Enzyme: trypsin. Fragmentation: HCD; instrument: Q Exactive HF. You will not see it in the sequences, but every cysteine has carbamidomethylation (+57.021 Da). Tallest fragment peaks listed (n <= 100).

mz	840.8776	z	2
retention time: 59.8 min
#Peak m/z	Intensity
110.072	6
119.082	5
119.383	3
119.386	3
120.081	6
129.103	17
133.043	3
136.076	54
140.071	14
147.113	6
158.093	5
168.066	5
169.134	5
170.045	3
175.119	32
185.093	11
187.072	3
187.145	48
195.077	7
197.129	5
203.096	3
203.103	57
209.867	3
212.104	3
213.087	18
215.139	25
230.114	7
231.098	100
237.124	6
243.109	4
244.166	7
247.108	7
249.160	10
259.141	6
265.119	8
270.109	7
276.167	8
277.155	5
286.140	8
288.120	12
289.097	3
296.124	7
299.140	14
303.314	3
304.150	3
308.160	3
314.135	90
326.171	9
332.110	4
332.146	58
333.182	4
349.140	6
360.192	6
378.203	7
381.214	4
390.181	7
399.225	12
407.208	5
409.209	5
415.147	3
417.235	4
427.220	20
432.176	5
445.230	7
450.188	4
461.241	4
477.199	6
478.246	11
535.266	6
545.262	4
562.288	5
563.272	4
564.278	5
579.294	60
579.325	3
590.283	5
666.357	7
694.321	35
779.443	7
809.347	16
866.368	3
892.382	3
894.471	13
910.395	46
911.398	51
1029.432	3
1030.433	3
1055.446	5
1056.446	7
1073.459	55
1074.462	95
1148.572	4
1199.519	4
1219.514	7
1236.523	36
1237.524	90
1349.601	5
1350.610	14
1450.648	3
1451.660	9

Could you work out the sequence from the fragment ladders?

Given a precursor m/z of 840.8776 and a charge of 2+, the neutral mass equals 1679.741 Da.

y series read C-terminus first; origin at water plus a proton (19.018):
y1 175.119: +156.101 = R
y2 276.167: +101.048 = T
y3 407.208: +131.041 = M
y4 478.246: +71.038 = A
y5 579.294: +101.048 = T
y6 694.321: +115.027 = D
y7 809.347: +115.026 = D
y8 910.395: +101.048 = T
y9 1073.459: +163.064 = Y
y10 1236.523: +163.064 = Y
y11 1349.601: +113.078 = L/I
y12 1450.648: +101.047 = T
MH+ - last y ion: 230.10 = tentatively E + T, or M + V, order unknown

b ladder as read from the N-terminus, with a proton (1.007) as the base:
b2 231.098: +230.091 = tentatively E + T, or M + V, order unknown
b3 332.146: +101.048 = T
b4 445.230: +113.084 = L/I

Partial sequence: <230.091>TLYYTDDTAMTR. L = Leu or Ile.

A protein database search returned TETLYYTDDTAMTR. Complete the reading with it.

TE weighs 230.090, for the gap of 230.091.
The whole peptide comes to 1679.735 Da, against 1679.741 measured.

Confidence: 0.99
Fragment ions: imm Y (136.076), y1-NH3 (158.093), y1 (175.119), int(TL-CO) (187.145), int(TL-H2O) (197.129), a2 (203.103), b2-H2O (213.087), int(TL) (215.139), b2 (231.098), int(YT-CO) (237.124), int(YT-H2O) (247.108), int(LY-CO) (249.160), y2-NH3 (259.141), int(YT) (265.119), int(DTA-H2O) (270.109), y2 (276.167), int(LY) (277.155), int(DTA) (288.120), a3 (304.150), b3-H2O (314.135), int(TDD) (332.110), b3 (332.146), int(TLY-H2O) (360.192), int(TLY) (378.203), y3-NH3 (390.181), y3 (407.208), a4 (417.235), b4-H2O (427.220), b4 (445.230), y4 (478.246), y5 (579.294), b5-H2O (590.283), y6 (694.321), y7 (809.347), y8-H2O (892.382), y8 (910.395), y8 isotope (911.398), y9-H2O (1055.446), y9-H2O isotope (1056.446), y9 (1073.459), y10 (1236.523), y11 (1349.601), y12 (1450.648)